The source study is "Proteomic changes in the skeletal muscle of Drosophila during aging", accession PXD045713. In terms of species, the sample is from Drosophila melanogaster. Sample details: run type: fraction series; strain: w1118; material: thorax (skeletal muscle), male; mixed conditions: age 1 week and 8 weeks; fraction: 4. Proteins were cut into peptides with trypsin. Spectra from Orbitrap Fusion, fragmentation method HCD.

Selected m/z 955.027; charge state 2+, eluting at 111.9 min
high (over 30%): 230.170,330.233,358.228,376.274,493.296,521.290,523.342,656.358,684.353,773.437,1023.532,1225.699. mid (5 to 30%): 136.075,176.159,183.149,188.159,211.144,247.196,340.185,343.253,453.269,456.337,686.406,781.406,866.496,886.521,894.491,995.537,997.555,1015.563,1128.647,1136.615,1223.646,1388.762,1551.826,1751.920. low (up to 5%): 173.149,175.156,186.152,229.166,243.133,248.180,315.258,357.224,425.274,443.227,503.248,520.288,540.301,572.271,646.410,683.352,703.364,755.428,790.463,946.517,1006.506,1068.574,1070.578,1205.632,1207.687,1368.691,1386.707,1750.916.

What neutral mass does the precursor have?
M = (m/z − 1.00728) × 2 = 1908.039 Da.

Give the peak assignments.
* 376.27 = y1 +K(tmt)
* 523.34 = y2 +F
* 686.41 = y3 +Y
* 773.44 = y4 +S
* 886.52 = y5 +I
* 1015.56 = y6 +E
* 1128.65 = y7 +L
* 1225.70 = y8 +P
* 1388.76 = y9 +Y
* 1551.83 = y10 +Y
* 358.23 = b1 +(tmt)-Q
* 521.29 = b2 +Y
* 684.35 = b3 +Y
* 781.41 = b4 +P
* 894.49 = b5 +L
* 1023.53 = b6 +E
* 1136.62 = b7 +I
* 1223.65 = b8 +S
* 1386.71 = b9 +Y
* 755.43 = y4-H2O
* 997.56 = y6-H2O
* 1207.69 = y8-H2O
* 1006.51 = b6-NH3
* 1205.63 = b8-H2O
* 1368.69 = b9-H2O
* 330.23 = a1
* 493.30 = a2
* 656.36 = a3
* 866.50 = a5
* 995.54 = a6
* 946.52 = prec-NH3^2+
* 183.15 = internal PL-CO
* 211.14 = internal PL
* 243.13 = internal LE
* 340.19 = internal PLE
* 453.27 = internal PLEI
* 503.25 = internal YPLE
* 540.30 = internal PLEIS
* 703.36 = internal PLEISY
* 136.08 = immonium Y
* 230.17 = cleaved tag

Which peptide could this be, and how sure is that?
#1 (tmt)-QYYPLEISYFK(tmt) 99%

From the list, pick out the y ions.
y1, y2, y3, y4, y5, y6, y7, y8, y9 and y10.

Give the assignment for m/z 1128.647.
m/z 1128.647 is assigned as y7, that is, the last 7 residues (LEISYFK), charge 1+.

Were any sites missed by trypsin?
No missed cleavages.